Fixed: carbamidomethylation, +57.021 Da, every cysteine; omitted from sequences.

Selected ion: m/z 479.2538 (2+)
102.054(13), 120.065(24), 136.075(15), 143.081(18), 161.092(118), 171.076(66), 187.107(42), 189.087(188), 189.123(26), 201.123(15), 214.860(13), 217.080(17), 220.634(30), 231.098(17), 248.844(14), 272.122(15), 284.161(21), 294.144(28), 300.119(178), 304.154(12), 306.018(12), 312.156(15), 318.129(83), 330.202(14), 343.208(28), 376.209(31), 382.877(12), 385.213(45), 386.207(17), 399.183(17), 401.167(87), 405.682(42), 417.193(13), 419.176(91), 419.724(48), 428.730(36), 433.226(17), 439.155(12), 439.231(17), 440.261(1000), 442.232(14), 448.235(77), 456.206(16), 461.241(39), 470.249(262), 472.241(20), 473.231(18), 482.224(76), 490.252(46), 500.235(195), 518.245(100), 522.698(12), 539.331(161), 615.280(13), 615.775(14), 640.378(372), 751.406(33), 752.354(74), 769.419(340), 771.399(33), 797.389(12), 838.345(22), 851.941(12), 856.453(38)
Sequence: TSETVPRPA
Estimated probability: 99%
Formula: C40H68N12O15
Mass error: +0.4 ppm
Bonds covered: 7 of 8
Precursor neutral mass: 956.493 Da
Residues the ladder does not order: P8-A9
Fragment assignments: 187.107 [y2+ +PA]; 343.208 [y3+ +R]; 440.261 [y4+ +P]; 220.634 [y4++]; 539.331 [y5+ +V]; 640.378 [y6+ +T]; 769.419 [y7+ +E]; 385.213 [y7++]; 856.453 [y8+ +S]; 428.730 [y8++]; 189.087 [b2+ +TS]; 318.129 [b3+ +E]; 419.176 [b4+ +T]; 518.245 [b5+ +V]; 771.399 [b7+ +PR]; 386.207 [b7++]; 751.406 [y7-H2O+]; 376.209 [y7-H2O++]; 419.724 [y8-H2O++]; 171.076 [b2-H2O+]; 300.119 [b3-H2O+]; 401.167 [b4-H2O+]; 500.235 [b5-H2O+]; 161.092 [a2+]; 490.252 [a5+]; 470.249 [p-H2O++]; 201.123 [int. TV]; 217.080 [int. SE]; 231.098 [int. ET]; 102.054 [imm(E)]

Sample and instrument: The sample: run type: standard. Fragmentation mode: HCD. These are synthetic peptides, not a digest.